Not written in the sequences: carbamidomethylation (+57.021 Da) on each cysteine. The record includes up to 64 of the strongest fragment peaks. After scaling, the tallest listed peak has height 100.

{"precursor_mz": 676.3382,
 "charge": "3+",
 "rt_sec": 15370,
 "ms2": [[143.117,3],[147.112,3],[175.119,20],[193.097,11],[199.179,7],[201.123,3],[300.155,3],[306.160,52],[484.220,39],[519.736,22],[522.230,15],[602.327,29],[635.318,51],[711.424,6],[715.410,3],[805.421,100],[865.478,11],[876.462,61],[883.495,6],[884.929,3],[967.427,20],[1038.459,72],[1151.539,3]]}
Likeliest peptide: EAHLCAGLDALAGILTDMR, 90%
Theoretical neutral mass: 2025.9976 Da; Precursor mass error: -2.4 ppm; Matched intensity: 84%; Backbone bonds with an ion: 8 of 18; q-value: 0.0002; Residues the ladder does not order: E1-D9, G13-I14, T16-D17
Peak labels: y1 at 175.119, int LDA at 300.155, y2 at 306.160, b9++ at 484.220, b10++ at 519.736, y4 at 522.230, y5 at 635.318, y7 at 805.421, y8 at 876.462, b9 at 967.427, b10 at 1038.459, b11 at 1151.539

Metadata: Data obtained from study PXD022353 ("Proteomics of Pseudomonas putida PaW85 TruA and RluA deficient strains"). Biological source: Pseudomonas putida KT2440. Conditions of this sample: strain: PaW85 (KT2440 isogenic); material: whole cells; genotype: wild type; medium: M9 glucose + casamino acids; time: mid-log phase. Digest: trypsin. Run on LTQ Orbitrap XL.